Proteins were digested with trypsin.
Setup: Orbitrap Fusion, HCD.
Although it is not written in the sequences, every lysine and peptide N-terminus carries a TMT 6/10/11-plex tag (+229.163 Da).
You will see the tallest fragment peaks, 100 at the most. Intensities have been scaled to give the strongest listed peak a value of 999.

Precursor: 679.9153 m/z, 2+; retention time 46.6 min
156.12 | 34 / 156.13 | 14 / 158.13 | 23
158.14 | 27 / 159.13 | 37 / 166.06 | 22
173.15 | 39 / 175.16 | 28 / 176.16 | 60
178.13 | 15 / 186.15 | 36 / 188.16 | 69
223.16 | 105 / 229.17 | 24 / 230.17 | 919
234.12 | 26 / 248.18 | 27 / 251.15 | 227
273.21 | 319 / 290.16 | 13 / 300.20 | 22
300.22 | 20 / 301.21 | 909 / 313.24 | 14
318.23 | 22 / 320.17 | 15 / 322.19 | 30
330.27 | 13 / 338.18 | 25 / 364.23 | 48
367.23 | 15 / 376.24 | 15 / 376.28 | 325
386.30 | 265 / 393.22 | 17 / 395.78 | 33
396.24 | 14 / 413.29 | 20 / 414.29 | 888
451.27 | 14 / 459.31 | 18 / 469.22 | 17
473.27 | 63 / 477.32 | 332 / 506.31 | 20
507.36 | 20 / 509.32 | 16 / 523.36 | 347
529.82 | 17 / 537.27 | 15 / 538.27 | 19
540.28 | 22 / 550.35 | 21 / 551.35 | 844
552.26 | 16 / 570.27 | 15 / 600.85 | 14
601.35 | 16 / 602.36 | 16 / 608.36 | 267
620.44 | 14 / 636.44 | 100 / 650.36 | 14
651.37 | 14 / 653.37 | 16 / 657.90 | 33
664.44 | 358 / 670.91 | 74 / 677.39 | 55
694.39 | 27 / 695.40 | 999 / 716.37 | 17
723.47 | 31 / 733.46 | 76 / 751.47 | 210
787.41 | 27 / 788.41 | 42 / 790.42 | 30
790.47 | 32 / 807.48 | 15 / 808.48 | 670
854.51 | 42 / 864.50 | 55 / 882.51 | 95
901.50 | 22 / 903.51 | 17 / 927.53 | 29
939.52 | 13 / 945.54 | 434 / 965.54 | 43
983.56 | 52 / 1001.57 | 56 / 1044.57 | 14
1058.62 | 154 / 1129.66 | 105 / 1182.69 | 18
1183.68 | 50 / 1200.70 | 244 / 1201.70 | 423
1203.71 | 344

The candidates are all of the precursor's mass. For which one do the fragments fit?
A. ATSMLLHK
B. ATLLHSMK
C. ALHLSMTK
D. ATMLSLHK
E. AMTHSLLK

Answer: C, ALHLSMTK. In terms of matched b and y ions, the counts are 5 for A, 5 for B, 17 for C, 5 for D and 5 for E.

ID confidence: high
Assignments:
223.16: internal-LH-CO
230.17: tag ion
251.15: internal-LH
273.21: a1
301.21: b1
320.17: internal-HLS-H2O
338.18: internal-HLS
364.23: internal-LHL
367.23: b5-H2O 2+
376.24: b5 2+
376.28: y1
386.30: a2
396.24: y5-NH3 2+
414.29: b2
451.27: internal-LHLS
459.31: y2-H2O
469.22: internal-HLSM
473.27: y6 2+
477.32: y2
523.36: a3
529.82: y7 2+
551.35: b3
608.36: y3
636.44: a4
664.44: b4
670.91: p-H2O 2+
677.39: y4-H2O
695.40: y4
723.47: a5
733.46: b5-H2O
751.47: b5
790.47: y5-H2O
808.48: y5
854.51: a6
864.50: b6-H2O
882.51: b6
927.53: y6-H2O
945.54: y6
965.54: b7-H2O
983.56: b7
1058.62: y7